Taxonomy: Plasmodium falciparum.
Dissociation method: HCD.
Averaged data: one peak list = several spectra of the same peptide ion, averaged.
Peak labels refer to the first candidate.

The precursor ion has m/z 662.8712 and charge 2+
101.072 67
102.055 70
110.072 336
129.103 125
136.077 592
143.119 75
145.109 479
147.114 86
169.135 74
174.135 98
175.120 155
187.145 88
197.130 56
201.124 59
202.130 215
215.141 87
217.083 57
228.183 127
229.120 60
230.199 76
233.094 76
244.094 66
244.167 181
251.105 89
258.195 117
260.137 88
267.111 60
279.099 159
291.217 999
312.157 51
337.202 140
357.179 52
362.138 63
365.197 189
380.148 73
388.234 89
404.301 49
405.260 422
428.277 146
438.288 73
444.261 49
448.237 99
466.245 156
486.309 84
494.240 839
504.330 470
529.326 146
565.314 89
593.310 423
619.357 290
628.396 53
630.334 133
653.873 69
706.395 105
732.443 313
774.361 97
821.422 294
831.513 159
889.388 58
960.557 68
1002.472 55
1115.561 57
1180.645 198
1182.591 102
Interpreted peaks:
- 291.217: y1
- 405.260: y2
- 504.330: y3
- 619.357: y4
- 732.443: y5
- 831.513: y6
- 960.557: y7
- 202.130: b1
- 365.197: b2
- 494.240: b3
- 593.310: b4
- 706.395: b5
- 821.422: b6
- 388.234: y2-NH3
- 174.135: a1
- 337.202: a2
- 466.245: a3
- 565.314: a4
- 653.873: precursor-H2O²⁺
- 201.124: internal-EV-CO
- 229.120: internal-EV
- 102.055: immonium E
- 136.077: immonium Y
- 145.109: tag ion
Possible sequences:
1. (itraq4)-GYEVLDVNK(itraq4): very strong
Calculated monoisotopic mass: 1323.7278 Da | Intensity explained: 63% | Order taken from the database: none